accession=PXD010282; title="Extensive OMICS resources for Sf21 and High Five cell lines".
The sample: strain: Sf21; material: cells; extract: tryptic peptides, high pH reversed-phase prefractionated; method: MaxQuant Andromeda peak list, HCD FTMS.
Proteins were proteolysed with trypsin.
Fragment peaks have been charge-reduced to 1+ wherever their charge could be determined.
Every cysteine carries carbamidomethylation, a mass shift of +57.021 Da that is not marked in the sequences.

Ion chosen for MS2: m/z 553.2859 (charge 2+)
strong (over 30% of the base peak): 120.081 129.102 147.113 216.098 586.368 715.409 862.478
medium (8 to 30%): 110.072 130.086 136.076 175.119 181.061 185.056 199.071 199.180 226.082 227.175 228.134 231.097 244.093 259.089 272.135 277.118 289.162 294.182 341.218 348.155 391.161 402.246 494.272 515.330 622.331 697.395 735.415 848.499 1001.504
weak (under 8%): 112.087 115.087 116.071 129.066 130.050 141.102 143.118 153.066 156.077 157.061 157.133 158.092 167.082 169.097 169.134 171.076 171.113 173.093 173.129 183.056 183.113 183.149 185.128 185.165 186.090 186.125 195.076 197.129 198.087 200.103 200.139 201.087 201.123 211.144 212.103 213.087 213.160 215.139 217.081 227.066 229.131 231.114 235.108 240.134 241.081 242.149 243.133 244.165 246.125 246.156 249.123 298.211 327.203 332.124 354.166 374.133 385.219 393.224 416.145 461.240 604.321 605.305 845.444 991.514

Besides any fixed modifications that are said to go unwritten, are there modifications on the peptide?
No, nothing to report.

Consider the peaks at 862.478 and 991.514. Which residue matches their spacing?
Gap 129.036: glutamate (E), residue mass 129.043.

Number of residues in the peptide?
The peptide has 9 residues.

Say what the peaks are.
175.119 = y1, 289.162 = y2, 402.246 = y3, 515.330 = y4, 586.368 = y5, 715.409 = y6, 862.478 = y7, 991.514 = y8, 244.093 = b2, 391.161 = b3, 158.092 = y1-NH3, 272.135 = y2-NH3, 385.219 = y3-NH3, 697.395 = y6-H2O, 845.444 = y7-NH3, 226.082 = b2-H2O, 227.066 = b2-NH3, 374.133 = b3-NH3, 216.098 = a2, 157.133 = int(AL-CO), 173.093 = int(EA-CO), 185.128 = int(AL), 199.180 = int(LI-CO), 200.139 = int(IN-CO), 201.087 = int(EA), 227.175 = int(LI), 228.134 = int(IN), 249.123 = int(EF-CO), 277.118 = int(EF), 298.211 = int(ALI), 341.218 = int(LIN), 348.155 = int(FEA), 461.240 = int(FEAL), 112.087 = immonium R-NH3, 120.081 = immonium F

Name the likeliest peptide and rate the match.
NEFEALINR (confident)

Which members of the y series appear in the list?
y1, y2, y3, y4, y5, y6, y7 and y8.